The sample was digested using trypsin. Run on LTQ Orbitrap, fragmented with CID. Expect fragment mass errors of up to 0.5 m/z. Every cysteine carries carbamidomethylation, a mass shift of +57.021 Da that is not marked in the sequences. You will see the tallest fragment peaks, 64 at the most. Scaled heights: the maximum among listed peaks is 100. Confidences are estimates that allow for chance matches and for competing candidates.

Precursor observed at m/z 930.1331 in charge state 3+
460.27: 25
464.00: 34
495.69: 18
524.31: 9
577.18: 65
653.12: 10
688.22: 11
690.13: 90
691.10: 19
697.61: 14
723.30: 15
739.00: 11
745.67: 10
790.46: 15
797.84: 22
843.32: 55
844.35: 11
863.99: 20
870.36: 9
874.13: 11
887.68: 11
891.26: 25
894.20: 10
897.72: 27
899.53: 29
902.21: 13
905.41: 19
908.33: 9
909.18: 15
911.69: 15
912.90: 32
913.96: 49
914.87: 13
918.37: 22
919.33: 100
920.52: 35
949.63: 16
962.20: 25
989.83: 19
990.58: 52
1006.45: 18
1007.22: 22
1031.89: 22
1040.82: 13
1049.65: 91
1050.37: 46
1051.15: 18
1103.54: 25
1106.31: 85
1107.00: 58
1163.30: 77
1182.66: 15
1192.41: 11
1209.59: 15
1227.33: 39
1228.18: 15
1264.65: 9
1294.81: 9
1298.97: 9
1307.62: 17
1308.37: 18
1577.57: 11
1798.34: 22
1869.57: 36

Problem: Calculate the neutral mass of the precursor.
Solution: 2787.377 Da. Working: subtract the proton mass 1.00728 from the m/z, then multiply by 3.

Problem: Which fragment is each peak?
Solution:
ion	m/z
y8 2+	460.27
b4	464.00
y9 2+	495.69
y4	524.31
b5	577.18
b6	690.13
b6 M+1	691.10
y6	723.30
y14 2+	790.46
b15 2+	843.32
y23 3+	863.99
y15 2+	870.36
b8	891.26
b16 2+	899.53
y16 2+	913.96
y8	919.33
y8 M+1	920.52
y17 2+	949.63
b9	962.20
y9	990.58
y18 2+	1006.45
y19-H2O 2+	1040.82
y19 2+	1049.65
y10	1103.54
y20 2+	1106.31
y21 2+	1163.30
b22 2+	1182.66
b11-NH3	1192.41
y22 2+	1227.33
b24 2+	1307.62
b17	1869.57

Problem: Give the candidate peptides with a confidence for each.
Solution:
  [Gln->pyro-Glu]-QSHQIISNASCTTNCLAPVAQVLHR: 0.99

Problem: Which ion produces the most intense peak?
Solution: The annotation at m/z 919.33 is y8, which stands for the last 8 residues (PVAQVLHR), charge 1+.

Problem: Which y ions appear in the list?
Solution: y4, y6, y8, y9, y10, y14, y15, y16, y17, y18, y19, y20, y21, y22 and y23.